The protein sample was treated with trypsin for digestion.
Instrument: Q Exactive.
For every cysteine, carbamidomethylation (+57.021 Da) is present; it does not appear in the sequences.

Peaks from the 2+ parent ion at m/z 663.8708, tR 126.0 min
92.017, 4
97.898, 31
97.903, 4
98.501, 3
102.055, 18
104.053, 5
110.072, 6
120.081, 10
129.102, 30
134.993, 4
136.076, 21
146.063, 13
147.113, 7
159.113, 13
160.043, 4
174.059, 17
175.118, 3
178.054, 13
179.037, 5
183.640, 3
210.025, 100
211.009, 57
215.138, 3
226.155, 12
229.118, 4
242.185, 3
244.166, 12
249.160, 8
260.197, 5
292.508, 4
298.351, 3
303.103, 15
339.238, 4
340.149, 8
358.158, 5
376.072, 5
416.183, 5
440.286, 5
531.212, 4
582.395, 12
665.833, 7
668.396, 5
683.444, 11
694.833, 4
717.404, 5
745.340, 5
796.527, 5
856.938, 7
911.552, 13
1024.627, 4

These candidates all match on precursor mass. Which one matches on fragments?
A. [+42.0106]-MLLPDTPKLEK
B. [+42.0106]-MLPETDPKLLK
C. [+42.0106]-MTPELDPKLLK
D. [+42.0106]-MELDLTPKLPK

(D)
b and y ions that find a matching peak: 2 for A, 3 for B, 3 for C and 12 for D.

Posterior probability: 99%
Explained peaks:
immonium E: 102.055
immonium M: 104.053
y1-H2O: 129.102
a1: 146.063
y1: 147.113
b1: 174.059
y2-H2O: 226.155
y2: 244.166
b2: 303.103
y3-H2O: 339.238
ELD-H2O internal: 340.149
ELD internal: 358.158
b3: 416.183
LTPK internal: 440.286
b4: 531.212
y5: 582.395
y6: 683.444
b6: 745.340
y7: 796.527
y8: 911.552
y9: 1024.627